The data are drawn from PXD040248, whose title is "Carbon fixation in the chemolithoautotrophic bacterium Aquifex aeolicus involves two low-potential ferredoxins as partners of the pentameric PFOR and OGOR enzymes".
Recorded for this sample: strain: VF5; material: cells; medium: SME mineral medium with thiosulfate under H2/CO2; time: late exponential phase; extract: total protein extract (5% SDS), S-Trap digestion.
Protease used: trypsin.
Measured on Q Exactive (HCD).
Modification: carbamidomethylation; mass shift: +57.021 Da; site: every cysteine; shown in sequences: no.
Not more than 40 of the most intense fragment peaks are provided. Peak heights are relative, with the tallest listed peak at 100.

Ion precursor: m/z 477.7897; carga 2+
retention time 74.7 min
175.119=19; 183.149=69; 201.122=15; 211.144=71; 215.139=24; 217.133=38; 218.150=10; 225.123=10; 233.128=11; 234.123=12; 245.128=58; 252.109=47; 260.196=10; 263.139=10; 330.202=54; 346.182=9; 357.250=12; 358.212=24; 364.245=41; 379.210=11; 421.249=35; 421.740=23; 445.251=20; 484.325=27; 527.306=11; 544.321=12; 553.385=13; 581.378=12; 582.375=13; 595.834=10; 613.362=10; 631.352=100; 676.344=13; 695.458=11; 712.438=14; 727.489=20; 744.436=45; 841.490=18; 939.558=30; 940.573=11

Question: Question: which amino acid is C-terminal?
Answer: That is arginine (R).

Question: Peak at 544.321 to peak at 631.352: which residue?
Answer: Gap: 87.031 | Match: serine (S) | Residue mass: 87.032

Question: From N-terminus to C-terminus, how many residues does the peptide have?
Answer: 9 residues long.

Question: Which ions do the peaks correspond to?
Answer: 175.119 (y1 +R); 346.182 (y3 +GN); 445.251 (y4 +V); 544.321 (y5 +V); 631.352 (y6 +S); 744.436 (y7 +I); 841.490 (y8 +P); 421.249 (y8++); 211.144 (b2 +LP); 183.149 (a2)

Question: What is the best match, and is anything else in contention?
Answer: LPISVVGNR
Assignment confidence: 0.99

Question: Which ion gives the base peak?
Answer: The peak at m/z 631.352 belongs to y6, i.e. the last 6 residues (SVVGNR), charge 1+.

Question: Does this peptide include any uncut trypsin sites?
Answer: None present.

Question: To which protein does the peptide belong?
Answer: Uncharacterized protein (aq_367, O66691), residues 342 to 350.